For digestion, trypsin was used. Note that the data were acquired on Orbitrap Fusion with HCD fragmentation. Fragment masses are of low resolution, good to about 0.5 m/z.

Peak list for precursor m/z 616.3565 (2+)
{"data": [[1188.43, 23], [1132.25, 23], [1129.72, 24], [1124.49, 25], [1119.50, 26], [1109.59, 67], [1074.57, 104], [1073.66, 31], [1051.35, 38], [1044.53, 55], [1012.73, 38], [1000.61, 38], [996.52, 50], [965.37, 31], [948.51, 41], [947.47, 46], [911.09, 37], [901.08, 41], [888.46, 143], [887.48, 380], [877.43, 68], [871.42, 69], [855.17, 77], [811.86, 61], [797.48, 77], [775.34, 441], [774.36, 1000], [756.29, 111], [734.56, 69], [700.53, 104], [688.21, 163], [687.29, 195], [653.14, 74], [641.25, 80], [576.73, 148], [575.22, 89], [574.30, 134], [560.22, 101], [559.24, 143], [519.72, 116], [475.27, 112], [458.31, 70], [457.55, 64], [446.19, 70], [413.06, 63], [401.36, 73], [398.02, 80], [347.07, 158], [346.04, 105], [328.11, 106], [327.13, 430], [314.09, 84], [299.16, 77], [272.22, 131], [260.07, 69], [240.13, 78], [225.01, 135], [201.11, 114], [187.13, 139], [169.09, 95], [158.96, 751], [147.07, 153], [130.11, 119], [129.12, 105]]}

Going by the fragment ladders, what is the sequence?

The precursor at m/z 616.3565, charge 2+, has a neutral mass of 1230.698 Da.

y ions read from the C-terminal end; the starting point is water plus a proton (19.018):
y1 147.07: +128.05 = K/Q
y2 260.07: +113.00 = L/I
y3 347.07: +87.00 = S
y4 475.27: +128.20 = K/Q
y5 574.30: +99.03 = V
y6 687.29: +112.99 = L/I
y7 774.36: +87.07 = S
y8 887.48: +113.12 = L/I
y9 1073.66: +186.18 = W
Whole peptide (MH+) minus the last y ion: 158.05 = a gap (could be A + S, or G + T, in either order)

Sequence with mass gaps: (158.05 Da)WLSLV(K/Q)SL(K/Q). Any L could be I.

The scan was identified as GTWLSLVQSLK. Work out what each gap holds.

158.05 = GT (calculated 158.069)
Calculated mass 1230.697 Da; observed 1230.698 Da.

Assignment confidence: 99%
Matched peaks: 129.12 is y1-H2O; 147.07 is y1; 260.07 is y2; 327.13 is b3-H2O; 347.07 is y3; 475.27 is y4; 574.30 is y5; 687.29 is y6; 756.29 is y7-H2O; 774.36 is y7; 775.34 is y7 M+1; 887.48 is y8; 888.46 is y8 M+1; 1073.66 is y9